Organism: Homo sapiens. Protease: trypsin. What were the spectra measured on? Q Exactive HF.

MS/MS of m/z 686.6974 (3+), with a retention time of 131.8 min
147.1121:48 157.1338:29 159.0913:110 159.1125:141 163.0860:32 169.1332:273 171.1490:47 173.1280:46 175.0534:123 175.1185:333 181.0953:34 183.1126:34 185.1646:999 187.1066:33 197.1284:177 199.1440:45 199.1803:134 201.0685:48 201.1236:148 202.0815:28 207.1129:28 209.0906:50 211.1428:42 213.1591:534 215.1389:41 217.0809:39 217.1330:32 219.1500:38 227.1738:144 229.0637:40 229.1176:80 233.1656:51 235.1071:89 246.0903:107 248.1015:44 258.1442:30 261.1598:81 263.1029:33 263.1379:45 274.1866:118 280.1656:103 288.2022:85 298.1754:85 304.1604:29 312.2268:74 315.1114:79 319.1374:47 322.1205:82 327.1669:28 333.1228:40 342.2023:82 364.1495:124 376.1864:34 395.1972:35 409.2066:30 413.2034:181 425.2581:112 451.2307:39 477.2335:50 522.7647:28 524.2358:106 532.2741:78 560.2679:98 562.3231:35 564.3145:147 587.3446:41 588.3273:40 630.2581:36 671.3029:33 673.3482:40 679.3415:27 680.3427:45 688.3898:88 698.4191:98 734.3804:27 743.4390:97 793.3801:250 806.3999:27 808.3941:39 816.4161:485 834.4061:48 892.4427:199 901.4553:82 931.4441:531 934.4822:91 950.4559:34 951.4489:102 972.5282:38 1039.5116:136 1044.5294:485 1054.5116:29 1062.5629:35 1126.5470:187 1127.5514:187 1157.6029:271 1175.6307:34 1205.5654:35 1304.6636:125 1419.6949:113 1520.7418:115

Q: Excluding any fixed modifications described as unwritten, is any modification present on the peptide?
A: None.

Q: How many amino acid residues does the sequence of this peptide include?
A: Peptide length = 17 residues.

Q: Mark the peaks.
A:
  175.1185 y1 +R
  288.2022 y2 +I
  425.2581 y3 +H
  588.3273 y4 +Y
  816.4161 y6 +MP
  931.4441 y7 +D
  1044.5294 y8 +L
  522.7647 y8²⁺
  1157.6029 y9 +L
  1304.6636 y10 +F
  1419.6949 y11 +D
  1520.7418 y12 +T
  213.1591 b2 +LV
  342.2023 b3 +E
  901.4553 b8
  185.1646 a2
  169.1332 int PV-CO
  173.1280 int VT-CO
  183.1126 int VT-H2O
  197.1284 int PV
  199.1803 int LL-CO
  201.1236 int VT
  217.0809 int TD
  227.1738 int LL
  229.1176 int VE
  233.1656 int FL-CO
  235.1071 int DF-CO
  261.1598 int FL
  263.1029 int DF
  280.1656 int PVT-H2O
  298.1754 int PVT
  364.1495 int TDF
  376.1864 int DFL
  413.2034 int PVTD
  477.2335 int TDFL
  560.2679 int PVTDF

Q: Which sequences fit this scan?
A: LVEPVTDFLLDMPYHIR
Confidence in the match: 0.99